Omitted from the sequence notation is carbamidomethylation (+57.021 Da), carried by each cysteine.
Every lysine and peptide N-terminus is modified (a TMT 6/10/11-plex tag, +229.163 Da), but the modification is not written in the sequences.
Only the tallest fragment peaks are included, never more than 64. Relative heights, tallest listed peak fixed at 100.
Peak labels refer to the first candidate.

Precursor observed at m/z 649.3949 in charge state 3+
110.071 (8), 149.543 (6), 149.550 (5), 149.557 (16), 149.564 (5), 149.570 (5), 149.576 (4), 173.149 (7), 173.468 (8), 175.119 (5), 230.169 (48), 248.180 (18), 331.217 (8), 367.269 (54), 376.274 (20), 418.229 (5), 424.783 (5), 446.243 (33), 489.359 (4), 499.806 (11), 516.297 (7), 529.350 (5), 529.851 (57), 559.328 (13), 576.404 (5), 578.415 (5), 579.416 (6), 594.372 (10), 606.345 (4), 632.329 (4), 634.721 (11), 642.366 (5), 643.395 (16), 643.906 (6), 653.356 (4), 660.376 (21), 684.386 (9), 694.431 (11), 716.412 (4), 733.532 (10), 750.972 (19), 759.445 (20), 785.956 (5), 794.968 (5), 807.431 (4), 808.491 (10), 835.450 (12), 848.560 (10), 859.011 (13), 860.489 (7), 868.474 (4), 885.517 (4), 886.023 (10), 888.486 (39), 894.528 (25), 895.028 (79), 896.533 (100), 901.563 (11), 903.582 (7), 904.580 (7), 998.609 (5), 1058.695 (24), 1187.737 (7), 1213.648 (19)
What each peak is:
* 376.274 = y1+
* 733.532 = y2+
* 367.269 = y2++
* 848.560 = y3+
* 424.783 = y3++
* 1058.695 = y5+
* 529.851 = y5++
* 1187.737 = y6+
* 594.372 = y6++
* 643.906 = y7++
* 694.431 = y8++
* 750.972 = y9++
* 808.491 = y10++
* 331.217 = b1+
* 446.243 = b2+
* 559.328 = b3+
* 660.376 = b4+
* 759.445 = b5+
* 888.486 = b6+
* 1213.648 = b9+
* 785.956 = b10++
* 642.366 = b4-H2O+
* 860.489 = a6+
* 643.395 = precursor-H2O+++
* 230.169 = tag ion
Interpretation: TDLTVEPIDKK (99%)
Modifications: only the fixed ones | Calculated monoisotopic mass: 1945.1704 Da | Error: -3.9 ppm | Bond coverage: 9 of 10 | Measured neutral mass: 1945.163 Da
Another precursor seems to contribute: SGAAPAPSPFPTTCK/3 at m/z 649.68, with b4+ 516.297, b6+ 684.386, y5+ 835.450, b8+ 868.474

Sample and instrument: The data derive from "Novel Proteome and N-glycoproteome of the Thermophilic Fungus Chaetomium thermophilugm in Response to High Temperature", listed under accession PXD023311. Sample source (organism): Thermochaetoides thermophila. Sample details: strain: CGMCC 3.17990; material: mycelium; medium: CCM medium; time: 3 days growth; temperature: 30, 50 and 55 °C mixed in one TMT set; fraction: 17. Digested with trypsin. Peptides were fragmented with HCD and the spectra were recorded on Q Exactive Plus.